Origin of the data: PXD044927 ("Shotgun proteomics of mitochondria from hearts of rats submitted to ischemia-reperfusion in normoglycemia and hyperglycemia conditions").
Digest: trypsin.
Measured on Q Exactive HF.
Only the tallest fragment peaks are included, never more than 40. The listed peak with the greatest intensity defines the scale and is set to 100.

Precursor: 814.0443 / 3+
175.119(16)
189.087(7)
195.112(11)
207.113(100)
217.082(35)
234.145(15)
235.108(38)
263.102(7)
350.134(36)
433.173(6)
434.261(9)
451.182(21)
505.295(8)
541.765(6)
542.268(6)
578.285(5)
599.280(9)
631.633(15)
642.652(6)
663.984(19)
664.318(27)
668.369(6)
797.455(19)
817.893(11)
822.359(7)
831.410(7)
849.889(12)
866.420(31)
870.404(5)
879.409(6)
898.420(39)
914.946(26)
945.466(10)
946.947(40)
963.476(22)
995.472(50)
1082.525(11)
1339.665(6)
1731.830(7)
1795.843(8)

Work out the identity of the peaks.
234.145 = y2; 434.261 = y4; 505.295 = y5; 945.466 = y8; 1082.525 = y9; 541.765 = y9²⁺; 1339.665 = y11; 849.889 = y14²⁺; 1795.843 = y15; 898.420 = y15²⁺; 946.947 = y16²⁺; 995.472 = y17²⁺; 235.108 = b2; 350.134 = b3; 451.182 = b4; 817.893 = y14-CH4SO²⁺; 1731.830 = y15-CH4SO; 866.420 = y15-CH4SO²⁺; 914.946 = y16-CH4SO²⁺; 963.476 = y17-CH4SO²⁺; 433.173 = b4-H2O; 207.113 = a2; 189.087 = int(DT-CO); 195.112 = int(PP); 217.082 = int(DT); 263.102 = int(FD); 542.268 = y9²⁺ iso1

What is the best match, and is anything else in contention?
SFDTPPPPM[Oxidation]DEKHNYYASISK
ID confidence: almost certain
Next best: none found

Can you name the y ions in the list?
y2, y4, y5, y8, y9, y11, y14, y15, y16 and y17.

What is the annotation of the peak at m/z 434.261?
Peak at m/z 434.261, assigned y4: the last 4 residues (SISK), charge 1+.